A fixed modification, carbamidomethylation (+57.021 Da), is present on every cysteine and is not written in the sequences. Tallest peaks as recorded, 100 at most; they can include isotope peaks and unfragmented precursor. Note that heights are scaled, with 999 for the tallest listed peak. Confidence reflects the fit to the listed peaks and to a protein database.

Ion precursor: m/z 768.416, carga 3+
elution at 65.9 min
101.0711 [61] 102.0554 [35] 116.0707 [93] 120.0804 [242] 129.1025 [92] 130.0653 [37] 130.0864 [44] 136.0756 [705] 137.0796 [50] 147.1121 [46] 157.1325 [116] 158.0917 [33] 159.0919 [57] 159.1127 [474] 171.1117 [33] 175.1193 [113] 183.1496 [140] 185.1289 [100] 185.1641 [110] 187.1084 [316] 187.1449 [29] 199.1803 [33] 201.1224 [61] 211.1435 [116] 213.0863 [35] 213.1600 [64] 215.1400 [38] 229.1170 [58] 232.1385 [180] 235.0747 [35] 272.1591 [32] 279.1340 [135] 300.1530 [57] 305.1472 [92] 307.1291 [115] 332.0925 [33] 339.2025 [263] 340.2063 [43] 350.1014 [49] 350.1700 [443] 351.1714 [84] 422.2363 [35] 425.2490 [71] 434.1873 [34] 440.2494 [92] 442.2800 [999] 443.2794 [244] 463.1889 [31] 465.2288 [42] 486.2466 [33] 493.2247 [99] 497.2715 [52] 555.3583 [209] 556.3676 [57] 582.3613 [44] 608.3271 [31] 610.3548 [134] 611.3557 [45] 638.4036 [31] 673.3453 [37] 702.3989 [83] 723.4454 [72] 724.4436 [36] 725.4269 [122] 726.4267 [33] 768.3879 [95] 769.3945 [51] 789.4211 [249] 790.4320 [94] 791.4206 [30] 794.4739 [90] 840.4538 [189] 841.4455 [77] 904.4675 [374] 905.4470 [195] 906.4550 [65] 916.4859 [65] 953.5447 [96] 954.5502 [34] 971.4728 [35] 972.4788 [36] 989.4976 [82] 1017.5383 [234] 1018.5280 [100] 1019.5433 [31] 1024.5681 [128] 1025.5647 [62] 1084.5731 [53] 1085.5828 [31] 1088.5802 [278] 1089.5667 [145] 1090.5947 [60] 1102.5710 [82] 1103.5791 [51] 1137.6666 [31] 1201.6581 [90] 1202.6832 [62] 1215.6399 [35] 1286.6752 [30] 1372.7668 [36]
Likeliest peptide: SVYE(+14.02)PLQTGLIAIDSM(+15.99)IPIGR (confidence 90%)
Elemental formula: C103H171N25O32S | Explained intensity: 73% | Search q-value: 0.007 | From protein: ATP synthase subunit alpha, chloroplastic (atpA, P56757) | Location: 142-162 | Measured neutral mass: 2302.226 Da | Residues the ladder does not order: S1-V2, P5-G9, P18-I19
Explained peaks:
ion	m/z
imm(Q)	101.07
imm(Y)	136.08
imm(Y) iso1	137.08
int. IA-CO	157.13
y1-NH3	158.09
a2	159.11
int. GL	171.11
y1	175.12
int. PL-CO	183.15
int. IA	185.13
b2	187.11
int. ID-CO	201.12
int. PL	211.14
int. ID	229.12
y2	232.14
int. SM(+15.99)	235.07
int. TGL	272.16
int. YE(+14.02)-CO	279.13
int. AID	300.15
int. YE(+14.02)	307.13
int. DSM(+15.99)-H2O	332.09
int. PLQ	339.20
int. PLQ iso1	340.21
int. DSM(+15.99)	350.10
b3	350.17
b3 iso1	351.17
y4-NH3	425.25
int. PLQT	440.25
y4	442.28
y4 iso1	443.28
b4	493.22
int. PLQTG	497.27
y5	555.36
int. PLQTGL	610.35
int. PLQTGL iso1	611.36
y6	702.40
y7-CH4SO	725.43
y7-CH4SO iso1	726.43
y7	789.42
y8-CH4SO	840.45
y8	904.47
y9-CH4SO	953.54
y9-CH4SO iso1	954.55
b9-H2O	971.47
b9-NH3	972.48
b9	989.50
y9	1017.54
b10-H2O	1084.57
b10-H2O iso1	1085.58
y10	1088.58
b10	1102.57
b10 iso1	1103.58
y11-CH4SO	1137.67
y11	1201.66
b11	1215.64
b12	1286.68

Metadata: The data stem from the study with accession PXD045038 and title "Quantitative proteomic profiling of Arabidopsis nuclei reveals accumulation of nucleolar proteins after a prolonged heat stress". The sample was obtained from Arabidopsis thaliana. The study asks how heat stress changes the nuclear proteome of Arabidopsis seedlings. Nuclei were isolated from 15-day-old Col-0 seedlings at 22 °C, after 37 °C for 4 h or 24 h, and after 24 h recovery at 22 °C, with three biological replicates each, and analysed by label-free quantification. Experimental condition: strain: Col-0; material: seedling nuclei; time: 15-day-old seedlings; medium: MS medium with 1% sucrose; extract: nuclear protein extract. The protease here was trypsin. Instrument = Q Exactive Plus.